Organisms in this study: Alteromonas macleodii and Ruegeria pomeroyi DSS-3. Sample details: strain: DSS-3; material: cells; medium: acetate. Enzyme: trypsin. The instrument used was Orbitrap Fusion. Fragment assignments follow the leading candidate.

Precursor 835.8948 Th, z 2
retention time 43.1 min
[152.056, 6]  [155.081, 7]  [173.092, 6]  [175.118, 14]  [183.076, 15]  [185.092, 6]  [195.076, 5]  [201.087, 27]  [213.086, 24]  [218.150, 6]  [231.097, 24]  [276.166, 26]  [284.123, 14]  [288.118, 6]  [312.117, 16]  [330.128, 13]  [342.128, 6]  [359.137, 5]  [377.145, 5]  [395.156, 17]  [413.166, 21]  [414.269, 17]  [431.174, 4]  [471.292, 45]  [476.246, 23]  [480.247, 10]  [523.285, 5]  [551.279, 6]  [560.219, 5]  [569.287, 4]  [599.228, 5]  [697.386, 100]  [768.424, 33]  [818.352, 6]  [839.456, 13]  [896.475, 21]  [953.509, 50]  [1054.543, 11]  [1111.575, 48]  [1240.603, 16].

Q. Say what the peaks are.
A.
y2: 218.150
y4: 414.269
y5: 471.292
y7: 697.386
y8: 768.424
y9: 839.456
y10: 896.475
y11: 953.509
y12: 1054.543
y13: 1111.575
y14: 1240.603
b2: 201.087
b3: 330.128
b4: 431.174
b5: 560.219
b2-H2O: 183.076
b3-H2O: 312.117
b4-H2O: 413.166
b6-H2O: 599.228
a2: 173.092
internal-GP: 155.081
internal-ET-H2O: 213.086
internal-ET: 231.097
internal-PEG: 284.123
internal-TEG: 288.118
internal-PEGPV: 480.247
internal-PEGPVA: 551.279

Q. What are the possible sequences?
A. EAETEGTGGAAPEGPVAK
Reliability: 99%